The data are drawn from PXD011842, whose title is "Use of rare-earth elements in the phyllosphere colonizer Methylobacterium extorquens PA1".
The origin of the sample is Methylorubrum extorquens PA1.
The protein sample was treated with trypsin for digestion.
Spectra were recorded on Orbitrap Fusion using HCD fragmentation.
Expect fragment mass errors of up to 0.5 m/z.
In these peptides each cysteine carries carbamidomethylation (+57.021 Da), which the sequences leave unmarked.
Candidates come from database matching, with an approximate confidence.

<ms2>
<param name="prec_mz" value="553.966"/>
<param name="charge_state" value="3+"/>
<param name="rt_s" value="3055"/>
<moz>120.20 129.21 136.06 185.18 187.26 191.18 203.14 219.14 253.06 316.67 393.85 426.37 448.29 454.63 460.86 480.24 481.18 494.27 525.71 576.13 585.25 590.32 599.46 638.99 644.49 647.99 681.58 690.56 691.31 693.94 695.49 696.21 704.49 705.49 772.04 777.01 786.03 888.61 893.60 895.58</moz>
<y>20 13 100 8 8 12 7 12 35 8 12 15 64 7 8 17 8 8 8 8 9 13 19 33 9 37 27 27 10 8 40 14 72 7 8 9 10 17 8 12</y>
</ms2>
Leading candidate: EKVHALTDRFPIYA - confident
Modifications: none
Calculated mass: 1658.8780 Da
Intensity explained: 53%
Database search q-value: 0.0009
Organism: Methylorubrum extorquens
Residues whose order the peaks leave open: E1-H4, A5-R9
Peaks accounted for: y2 (253.06); b4 (494.27); b9 2+ (525.71); b10 2+ (599.46); b11 2+ (647.99); b12 2+ (704.49); b13 2+ (786.03); b10-H2O 2+ (590.32); b11-H2O 2+ (638.99); b12-H2O 2+ (695.49); b13-H2O 2+ (777.01); F immonium (120.20); Y immonium (136.06)